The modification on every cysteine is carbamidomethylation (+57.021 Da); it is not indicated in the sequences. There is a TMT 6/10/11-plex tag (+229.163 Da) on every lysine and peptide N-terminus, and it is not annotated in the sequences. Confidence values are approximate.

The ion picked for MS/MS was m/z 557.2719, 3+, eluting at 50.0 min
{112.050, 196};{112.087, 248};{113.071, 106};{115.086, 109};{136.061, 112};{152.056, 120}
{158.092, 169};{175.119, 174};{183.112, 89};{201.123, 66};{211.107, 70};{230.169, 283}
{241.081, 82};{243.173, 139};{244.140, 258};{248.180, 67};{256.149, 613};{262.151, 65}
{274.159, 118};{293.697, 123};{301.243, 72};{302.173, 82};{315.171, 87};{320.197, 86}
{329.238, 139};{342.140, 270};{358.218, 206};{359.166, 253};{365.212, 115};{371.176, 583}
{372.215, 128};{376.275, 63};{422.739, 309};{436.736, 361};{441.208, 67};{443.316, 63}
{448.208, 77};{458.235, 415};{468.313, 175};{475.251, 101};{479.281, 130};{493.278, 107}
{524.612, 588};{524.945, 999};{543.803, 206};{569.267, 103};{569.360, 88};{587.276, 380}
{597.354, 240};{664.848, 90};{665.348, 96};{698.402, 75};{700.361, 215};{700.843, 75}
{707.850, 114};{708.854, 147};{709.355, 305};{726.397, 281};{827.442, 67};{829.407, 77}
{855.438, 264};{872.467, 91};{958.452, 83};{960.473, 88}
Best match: VREEEIEVDS(ph)R
P(correct): 99%
PTMs: phosphorylation on S10
Chemical formula: C63[13C]4H114N18[15N]O28P
Theoretical neutral mass: 1668.7923 Da
Mass error: +0.9 ppm
Bonds covered: 7 of 10
From protein: Nucleolar and coiled-body phosphoprotein 1 (NOLC1, Q14978)
Organism: Homo sapiens
Observed mass: 1668.794 Da
Peak labels: {"y1": 175.119, "b1": 329.238, "b2++": 243.173, "b4++": 372.215, "b5": 872.467, "b5++": 436.736, "b6++": 493.278, "b9++": 664.848, "y1-NH3": 158.092, "y2-H3PO4": 244.140, "y3-H3PO4": 359.166, "y4-H3PO4": 458.235, "y5-H3PO4": 587.276, "y6-H3PO4": 700.361, "y7-H3PO4": 829.407, "y8-H3PO4": 958.452, "b2-NH3": 468.313, "b3-NH3": 597.354, "b4-NH3": 726.397, "b5-NH3": 855.438, "a1": 301.243, "precursor-H3PO4+++": 524.612, "imm R-NH3": 112.087, "whole tag": 230.169, "precursor-H3PO4+++ M+1": 524.945, "b9++ M+1": 665.348}

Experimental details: The sample under study is from Homo sapiens. Digestion protease: trypsin. The mass spectrometer used for acquisition was Q Exactive.